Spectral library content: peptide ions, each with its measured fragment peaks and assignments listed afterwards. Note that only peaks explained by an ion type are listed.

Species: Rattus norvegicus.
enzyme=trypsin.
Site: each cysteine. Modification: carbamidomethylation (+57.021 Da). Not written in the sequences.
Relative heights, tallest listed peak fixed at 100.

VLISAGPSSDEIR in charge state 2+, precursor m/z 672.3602
102.0552	15	immonium E
112.0869	8	immonium R-NH3
158.0922	12	y1-NH3
175.1186	58	y1
185.1645	100	a2
198.0868	5	internal SAG-H2O
213.1593	99	b2
216.0971	7	internal SAG
226.1179	11	internal AGP
288.2023	31	y2
326.2434	6	b3
329.1449	12	internal GPSS
402.1977	11	y7++
417.2444	22	y3
430.7081	5	y8++
532.2702	5	y4
619.3031	5	y5
706.3360	10	y6
803.3879	39	y7
843.3851	5	y8-NH3
860.4083	62	y8
931.4465	32	y9
1000.4675	7	y10-H2O
1018.4774	76	y10
1131.5613	28	y11
Conf.: 99%

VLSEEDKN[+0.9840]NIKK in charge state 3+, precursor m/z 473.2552
101.1074	3	immonium K
102.0551	9	immonium E
129.1020	100	y1-H2O
130.0860	23	y1-NH3
147.1124	28	y1
185.1643	48	a2
213.1591	11	b2
257.1967	3	y2-H2O
275.2068	10	y2
343.1606	3	internal N[+0.9840]NI
346.1230	3	internal SEE
421.7385	2	y7-H2O++
430.7440	2	y7++
461.1504	2	internal SEED
471.2556	2	internal KN[+0.9840]NI
486.2606	4	y8-H2O++
495.2644	2	y8++
502.3336	4	y4
550.7805	2	y9-H2O++
559.7874	1	y9++
603.3026	10	y10++
617.3593	4	y5
659.8434	2	y11++
745.4547	4	y6
860.4838	5	y7
989.5223	6	y8
Conf.: 95%

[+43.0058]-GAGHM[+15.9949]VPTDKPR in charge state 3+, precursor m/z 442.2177
101.0349	16	b1
110.0714	100	immonium H
112.0871	14	immonium R-NH3
144.0764	5	a2
158.0922	11	y1-NH3
172.0712	8	b2
175.1187	61	y1
255.1447	11	y2-NH3
266.1234	5	internal AGH
272.1711	41	y2
338.1567	6	a4
342.1219	8	internal GHM[+15.9949]
357.2000	14	y6++
366.1511	9	b4
400.2657	43	y3
413.1577	5	internal AGHM[+15.9949]
449.1874	6	b5-CH4SO
513.1867	12	b5
515.2931	22	y4
612.2542	7	b6
616.3406	20	y5
695.3844	9	y6-H2O
713.3907	27	y6
Conf.: 85%